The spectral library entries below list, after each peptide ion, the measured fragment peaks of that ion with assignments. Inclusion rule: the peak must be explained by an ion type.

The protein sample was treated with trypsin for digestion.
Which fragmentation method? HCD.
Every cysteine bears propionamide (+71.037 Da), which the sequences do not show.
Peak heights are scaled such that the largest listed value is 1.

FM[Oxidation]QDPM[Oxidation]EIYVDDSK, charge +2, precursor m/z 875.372
129.102/0.28 [y1-H2O]
130.086/0.14 [y1-NH3]
136.075/0.17 [immonium Y]
147.112/0.24 [y1]
231.112/0.32 [b2-CH4SO]
234.145/0.63 [y2]
244.091/0.19 [QD internal]
276.102/0.18 [M[Oxidation]Q internal]
295.111/0.93 [b2]
349.171/0.35 [y3]
359.170/0.15 [b3-CH4SO]
374.140/0.23 [PM[Oxidation]E internal]
391.126/0.22 [M[Oxidation]QD internal]
423.169/0.15 [b3]
464.199/0.60 [y4]
474.198/0.26 [b4-CH4SO]
487.220/0.22 [PM[Oxidation]EI internal]
538.196/0.37 [b4]
563.266/0.44 [y5]
606.776/0.17 [y10 2+]
726.328/1.00 [y6]
839.416/0.30 [y7]
968.454/0.16 [y8]
1148.550/0.93 [y10-CH4SO]
1212.542/0.93 [y10]
1263.574/0.18 [y11-CH4SO]
1327.582/0.22 [y11]
1438.603/0.19 [y12-NH3]
1455.635/0.16 [y12]
Match probability: 0.99

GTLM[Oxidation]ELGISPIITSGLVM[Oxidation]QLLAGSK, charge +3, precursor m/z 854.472
183.149/0.40 [PI-CO internal]
211.143/0.32 [PI internal]
234.144/0.22 [y2]
254.149/0.27 [b3-H2O]
277.084/0.18 [M[Oxidation]E internal]
291.166/0.78 [y3]
298.176/0.26 [ISP internal]
324.227/0.18 [PII internal]
362.203/1.00 [y4]
390.168/0.20 [LM[Oxidation]E internal]
401.186/0.17 [b4-H2O]
419.195/0.16 [b4]
475.286/0.57 [y5]
530.227/0.21 [b5-H2O]
588.371/0.33 [y6]
597.323/0.18 [b6-CH4SO]
643.309/0.31 [b6-H2O]
661.322/0.35 [b6]
716.430/0.40 [y7]
799.467/0.37 [y8-CH4SO]
813.416/0.32 [b8-H2O]
831.427/0.46 [b8]
863.464/0.98 [y8]
898.535/0.48 [y9-CH4SO]
918.458/0.39 [b9]
962.532/0.71 [y9]
1068.636/0.36 [y11-CH4SO]
1075.612/0.29 [y10]
1110.586/0.20 [b11-H2O]
1128.598/0.44 [b11]
1132.636/0.67 [y11]
1155.673/0.30 [y12-CH4SO]
1219.670/0.61 [y12]
1256.717/0.43 [y13-CH4SO]
1320.715/0.75 [y13]
1433.797/0.23 [y14]
Match probability: 0.99

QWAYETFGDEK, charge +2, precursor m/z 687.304
101.071/0.11 [a1]
120.081/0.55 [immonium F]
129.102/0.37 [y1-H2O]
130.086/0.23 [y1-NH3]
136.076/1.00 [immonium Y]
147.113/0.33 [y1]
159.092/0.12 [immonium W]
207.112/0.30 [AY-CO internal]
235.107/0.17 [AY internal]
258.145/0.40 [y2-H2O]
276.156/0.50 [y2]
287.150/0.54 [a2]
293.114/0.14 [YE internal]
297.134/0.42 [b2-H2O]
298.117/0.47 [b2-NH3]
315.144/0.20 [b2]
320.124/0.12 [FGD internal]
368.173/0.27 [b3-H2O]
369.155/0.34 [b3-NH3]
386.182/0.14 [b3]
391.181/0.12 [y3]
421.172/0.11 [TFGD internal]
448.202/0.44 [y4]
532.215/0.10 [b4-NH3]
595.268/0.48 [y5]
660.280/0.11 [b5-H2O]
678.301/0.15 [b5]
696.316/0.57 [y6]
807.350/0.17 [y7-H2O]
825.363/0.57 [y7]
988.427/0.50 [y8]
1059.463/0.61 [y9]
1080.438/0.25 [b9-H2O]
Match probability: 0.99

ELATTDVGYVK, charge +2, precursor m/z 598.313
84.045/0.19 [immonium E-H2O]
84.081/0.30 [immonium K-NH3]
86.097/1.00 [immonium L/I]
102.055/0.11 [a1]
129.102/0.42 [y1-H2O]
130.086/0.22 [y1-NH3]
136.076/0.32 [immonium Y]
147.113/0.25 [y1]
215.139/0.72 [a2]
225.122/0.11 [b2-H2O]
243.134/0.19 [b2]
246.180/0.12 [y2]
466.267/0.18 [y4]
565.336/0.17 [y5]
680.363/0.19 [y6]
781.407/0.21 [y7]
882.451/0.18 [y8]
953.489/0.28 [y9]
Match probability: 0.99

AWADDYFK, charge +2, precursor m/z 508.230
84.081/0.72 [immonium K-NH3]
120.081/0.60 [immonium F]
129.102/0.91 [y1-H2O]
130.087/0.29 [y1-NH3]
136.076/0.49 [immonium Y]
147.113/0.70 [y1]
159.091/0.40 [immonium W]
230.129/1.00 [a2]
258.122/0.61 [b2]
294.181/0.55 [y2]
302.098/0.42 [ADD internal]
457.245/0.15 [y3]
465.162/0.20 [ADDY internal]
572.271/0.17 [y4]
687.300/0.14 [y5]
758.333/0.77 [y6]
Match probability: 0.99